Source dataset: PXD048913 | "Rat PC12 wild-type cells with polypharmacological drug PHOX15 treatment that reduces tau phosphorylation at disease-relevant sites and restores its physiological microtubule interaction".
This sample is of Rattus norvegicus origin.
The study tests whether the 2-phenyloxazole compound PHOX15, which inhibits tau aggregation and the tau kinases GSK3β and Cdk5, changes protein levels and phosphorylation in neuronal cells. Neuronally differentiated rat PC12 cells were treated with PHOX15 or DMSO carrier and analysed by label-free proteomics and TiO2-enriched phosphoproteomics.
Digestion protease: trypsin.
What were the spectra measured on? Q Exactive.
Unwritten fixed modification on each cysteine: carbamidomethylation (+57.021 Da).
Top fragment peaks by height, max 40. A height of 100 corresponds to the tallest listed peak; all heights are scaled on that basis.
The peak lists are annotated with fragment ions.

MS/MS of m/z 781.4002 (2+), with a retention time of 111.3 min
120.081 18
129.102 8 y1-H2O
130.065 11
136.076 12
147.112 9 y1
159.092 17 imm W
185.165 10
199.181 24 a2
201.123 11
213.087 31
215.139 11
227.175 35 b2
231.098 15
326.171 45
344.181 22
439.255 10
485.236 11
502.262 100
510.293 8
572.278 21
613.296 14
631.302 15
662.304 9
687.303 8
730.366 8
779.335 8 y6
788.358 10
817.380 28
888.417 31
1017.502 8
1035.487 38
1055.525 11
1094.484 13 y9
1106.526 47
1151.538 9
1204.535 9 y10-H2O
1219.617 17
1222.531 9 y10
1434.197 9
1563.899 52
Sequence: LLIQESVWDEAMK
Estimated probability: 90%
Runners-up: none found
Molecular formula: C70H112N16O22S; Theoretical neutral mass: 1560.7858 Da; Bonds covered: 5 of 12; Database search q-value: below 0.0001; From protein: Aldehyde dehydrogenase family 16 member A1 (Aldh16a1, Q3T1L0); Protein positions: 309-321; Protein's organism: Rattus norvegicus; Residues the ladder does not order: E5-V7, W8-M12
Another precursor seems to contribute: ETIIAFAWEPNGSK (2+, m/z 781.90): b2 231.098, b3 344.181, y5 502.262, y6 631.302, y7 817.380, y8 888.417, y9 1035.487, y10 1106.526